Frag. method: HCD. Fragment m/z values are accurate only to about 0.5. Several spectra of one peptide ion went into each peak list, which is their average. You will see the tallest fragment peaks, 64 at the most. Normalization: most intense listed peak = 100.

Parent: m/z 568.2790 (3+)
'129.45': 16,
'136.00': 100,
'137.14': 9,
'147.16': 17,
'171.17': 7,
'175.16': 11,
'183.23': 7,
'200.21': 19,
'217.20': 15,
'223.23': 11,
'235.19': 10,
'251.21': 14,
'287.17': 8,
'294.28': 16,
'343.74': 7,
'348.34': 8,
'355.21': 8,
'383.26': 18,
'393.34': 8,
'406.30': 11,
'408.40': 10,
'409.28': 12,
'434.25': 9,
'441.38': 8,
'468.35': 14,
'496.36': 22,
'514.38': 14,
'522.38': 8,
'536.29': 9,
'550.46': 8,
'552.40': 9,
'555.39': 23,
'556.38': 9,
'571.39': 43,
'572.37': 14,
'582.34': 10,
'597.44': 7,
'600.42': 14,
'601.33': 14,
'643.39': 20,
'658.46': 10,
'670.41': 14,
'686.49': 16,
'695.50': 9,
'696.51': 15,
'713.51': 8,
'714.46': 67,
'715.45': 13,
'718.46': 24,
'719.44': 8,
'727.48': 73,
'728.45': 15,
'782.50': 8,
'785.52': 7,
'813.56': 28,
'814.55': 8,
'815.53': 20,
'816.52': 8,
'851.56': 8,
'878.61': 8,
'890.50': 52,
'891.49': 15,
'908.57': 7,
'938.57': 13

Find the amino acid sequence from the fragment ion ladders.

Neutral precursor mass: 1701.815 Da, from m/z 568.2790 at charge 3+.

From the C-terminus, the y series, with water plus one proton (19.018) as its origin:
y1 147.16: +128.14 = K/Q
y2 294.28: +147.12 = F
y3 441.38: +147.10 = F
y4 555.39: +114.01 = N
y5 670.41: +115.02 = D
y6 727.48: +57.07 = G
y7 890.50: +163.02 = Y
MH+ minus the last y ion: 812.32 = an unread stretch

Reading the b ions from the N-terminus, with a proton (1.007) as the start:
b(n) 383.26: +382.25 = an unread stretch
b(n) 496.36: +113.10 = L/I
b(n) 643.39: +147.03 = F
b(n) 714.46: +71.07 = A
b(n) 813.56: +99.10 = V

Result: [gap 382.25]LFAVYGDNFF(K/Q), incomplete where a mass is shown. L stands for leucine or isoleucine, which have the same mass.

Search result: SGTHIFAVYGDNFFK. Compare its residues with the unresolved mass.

Gap 382.25 -> SGTH (382.160)
The whole peptide comes to 1701.815 Da, against 1701.815 measured.

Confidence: high, 99%
Ions assigned:
- 147.16: y1 +K
- 294.28: y2 +F
- 441.38: y3 +F
- 555.39: y4 +N
- 670.41: y5 +D
- 727.48: y6 +G
- 890.50: y7 +Y
- 383.26: b4
- 496.36: b5 +I
- 643.39: b6 +F
- 714.46: b7 +A
- 813.56: b8 +V
- 468.35: a5
- 696.51: b13-H2O++ or b7-H2O
- 136.00: Y immonium
- 556.38: y4 isotope
- 715.45: b7 isotope
- 728.45: y6 isotope
- 814.55: b8 isotope
- 891.49: y7 isotope